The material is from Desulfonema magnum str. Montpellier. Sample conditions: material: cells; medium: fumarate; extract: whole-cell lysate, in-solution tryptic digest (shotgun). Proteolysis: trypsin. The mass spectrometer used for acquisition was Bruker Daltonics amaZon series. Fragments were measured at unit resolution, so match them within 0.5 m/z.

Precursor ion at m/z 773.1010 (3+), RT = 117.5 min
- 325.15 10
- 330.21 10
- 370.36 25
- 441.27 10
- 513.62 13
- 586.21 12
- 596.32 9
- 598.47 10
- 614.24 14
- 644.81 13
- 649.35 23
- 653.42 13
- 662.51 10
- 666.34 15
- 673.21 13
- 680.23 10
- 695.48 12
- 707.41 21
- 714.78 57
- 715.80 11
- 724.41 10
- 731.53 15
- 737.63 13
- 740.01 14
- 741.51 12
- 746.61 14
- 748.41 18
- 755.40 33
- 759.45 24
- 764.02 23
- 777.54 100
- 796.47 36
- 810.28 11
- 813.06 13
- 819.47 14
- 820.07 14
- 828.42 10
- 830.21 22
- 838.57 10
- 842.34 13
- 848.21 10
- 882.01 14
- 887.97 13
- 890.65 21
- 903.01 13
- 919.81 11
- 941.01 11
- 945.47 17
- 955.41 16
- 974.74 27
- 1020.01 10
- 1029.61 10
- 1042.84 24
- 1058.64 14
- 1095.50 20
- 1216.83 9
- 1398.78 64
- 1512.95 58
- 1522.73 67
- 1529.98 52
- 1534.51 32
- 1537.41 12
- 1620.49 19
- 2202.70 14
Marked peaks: 777.54 y7+, 890.65 y8+ +I, 974.74 y17++, 1095.50 y19++ +QL, 370.36 b3+ +KQL, 695.48 b6+ +PVE, 714.78 b12++, 819.47 b14++ +IP, 1042.84 b18++, 662.51 y6-H2O+, 759.45 y7-H2O+
Match: KQLPVEDPYEDLIPPVIHSK
Confidence in the match: 90%
Also possible: none close
Modified residues: none | Formula: C107H169N25O32 | Theoretical neutral mass: 2316.2365 Da | Intensity explained: 26% | Backbone bonds with an ion: 7 of 19 | Observed mass: 2316.281 Da | Stretches of unproven order: Q2-L3, P4-E6, D7-L12, P15-H18, S19-K20